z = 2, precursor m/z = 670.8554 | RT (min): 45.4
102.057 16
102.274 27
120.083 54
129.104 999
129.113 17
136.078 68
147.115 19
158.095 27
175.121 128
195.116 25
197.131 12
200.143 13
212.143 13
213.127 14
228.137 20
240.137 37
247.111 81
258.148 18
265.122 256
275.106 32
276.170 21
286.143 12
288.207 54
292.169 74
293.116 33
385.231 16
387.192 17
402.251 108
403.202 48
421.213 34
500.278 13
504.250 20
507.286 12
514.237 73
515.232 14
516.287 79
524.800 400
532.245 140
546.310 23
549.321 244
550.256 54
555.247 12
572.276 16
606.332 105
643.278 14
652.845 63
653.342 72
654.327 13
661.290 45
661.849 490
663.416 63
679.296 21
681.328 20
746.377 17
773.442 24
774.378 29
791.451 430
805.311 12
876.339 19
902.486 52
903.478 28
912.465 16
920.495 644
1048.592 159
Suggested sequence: EYKEELFNLR - 99%
PTMs: none; Formula: C61H93N15O19; Error: +14.2 ppm; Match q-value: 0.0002
Explained peaks:
102.06: a1
120.08: Imm-F
136.08: Imm-Y
158.10: y1-NH3
175.12: y1
200.14: int. NL-CO
228.14: int. NL
240.14: int. KE-H2O
258.15: int. KE
265.12: a2
275.11: b2-H2O
288.21: y2
292.17: int. YK
293.12: b2
387.19: int. KEE
402.25: y3
403.20: b3-H2O
421.21: b3
500.28: int. KEEL
504.25: int. ELFN
516.29: y8-NH3++
524.80: y8++
532.25: b4-H2O
549.32: y4
550.26: b4
606.33: y9++
661.29: b5-H2O
661.85: precursor-H2O++
679.30: b5
773.44: y6-H2O
774.38: b6-H2O
791.45: y6
902.49: y7-H2O
920.50: y7
1048.59: y8

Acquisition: Sample conditions: material: bacterial cells; medium: meat simulation medium; time: exponential growth phase. Peptides were generated by digestion with trypsin. Instrument: Q Exactive HF-X (fragmentation by HCD).